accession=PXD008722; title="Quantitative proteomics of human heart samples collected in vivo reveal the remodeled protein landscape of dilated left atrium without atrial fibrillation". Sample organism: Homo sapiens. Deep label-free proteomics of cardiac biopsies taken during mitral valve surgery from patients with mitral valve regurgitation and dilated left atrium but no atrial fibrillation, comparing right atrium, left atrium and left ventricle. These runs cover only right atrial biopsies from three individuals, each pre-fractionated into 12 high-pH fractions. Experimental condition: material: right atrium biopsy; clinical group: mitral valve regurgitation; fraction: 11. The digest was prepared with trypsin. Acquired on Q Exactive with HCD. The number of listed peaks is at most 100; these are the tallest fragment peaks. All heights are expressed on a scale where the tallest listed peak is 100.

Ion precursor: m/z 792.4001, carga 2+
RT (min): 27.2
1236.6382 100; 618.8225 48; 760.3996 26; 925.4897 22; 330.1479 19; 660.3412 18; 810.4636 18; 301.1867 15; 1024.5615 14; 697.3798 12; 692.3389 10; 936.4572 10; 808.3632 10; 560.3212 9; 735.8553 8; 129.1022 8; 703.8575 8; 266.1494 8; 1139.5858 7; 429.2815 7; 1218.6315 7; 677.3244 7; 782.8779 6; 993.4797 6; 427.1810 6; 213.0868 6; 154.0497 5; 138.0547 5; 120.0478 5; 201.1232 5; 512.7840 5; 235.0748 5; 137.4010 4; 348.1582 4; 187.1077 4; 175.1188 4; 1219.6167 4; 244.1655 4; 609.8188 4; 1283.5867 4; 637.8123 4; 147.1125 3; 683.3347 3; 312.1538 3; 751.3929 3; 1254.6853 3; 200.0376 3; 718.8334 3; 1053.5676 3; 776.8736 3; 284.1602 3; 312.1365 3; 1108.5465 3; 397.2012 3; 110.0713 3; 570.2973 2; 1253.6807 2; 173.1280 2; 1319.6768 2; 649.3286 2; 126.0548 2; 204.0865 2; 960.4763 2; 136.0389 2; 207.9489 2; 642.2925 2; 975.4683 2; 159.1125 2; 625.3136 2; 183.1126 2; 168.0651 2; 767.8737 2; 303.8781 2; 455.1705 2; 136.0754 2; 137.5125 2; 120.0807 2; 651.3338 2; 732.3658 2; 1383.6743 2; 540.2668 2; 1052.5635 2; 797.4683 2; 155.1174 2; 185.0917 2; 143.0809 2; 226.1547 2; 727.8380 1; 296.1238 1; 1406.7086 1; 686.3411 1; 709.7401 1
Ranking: {"ISM(+15.99)PDVDLHMKGPK": 0.99}
Mods: oxidation on M3; Calculated monoisotopic mass: 1582.7847 Da; Matched intensity: 75%; Bond coverage: 13 of 13; Source protein: Neuroblast differentiation-associated protein AHNAK (AHNAK, Q09666); Species: Homo sapiens; Measured neutral mass: 1582.786 Da; Residues whose order the peaks leave open: none
Marked peaks: 110.0713 H immonium | 129.1022 y1-H2O | 147.1125 y1 | 173.1280 a2 | 183.1126 b2-H2O | 185.0917 int. PD-CO | 201.1232 b2 | 213.0868 int. PD | 226.1547 y2-H2O | 235.0748 int. SM(+15.99) | 244.1655 y2 | 284.1602 y3-NH3 | 301.1867 y3 | 312.1538 int. PDV | 330.1479 b3-H2O | 348.1582 b3 | 397.2012 int. HMK | 427.1810 int. PDVD | 429.2815 y4 | 512.7840 y9++ | 540.2668 int. PDVDL | 560.3212 y5 | 570.2973 y10++ | 609.8188 y11-H2O++ | 618.8225 y11++ | 660.3412 y12-CH4SO++ | 677.3244 int. PDVDLH | 683.3347 y12-H2O++ | 692.3389 y12++ | 697.3798 y6 | 703.8575 y13-CH4SO++ | 735.8553 y13++ | 760.3996 prec-CH4SO++ | 810.4636 y7 | 925.4897 y8 | 960.4763 b9-CH4SO | 1024.5615 y9 | 1139.5858 y10 | 1218.6315 y11-H2O | 1219.6167 y11-NH3 | 1236.6382 y11 | 1319.6768 y12-CH4SO | 1383.6743 y12 | 1406.7086 y13-CH4SO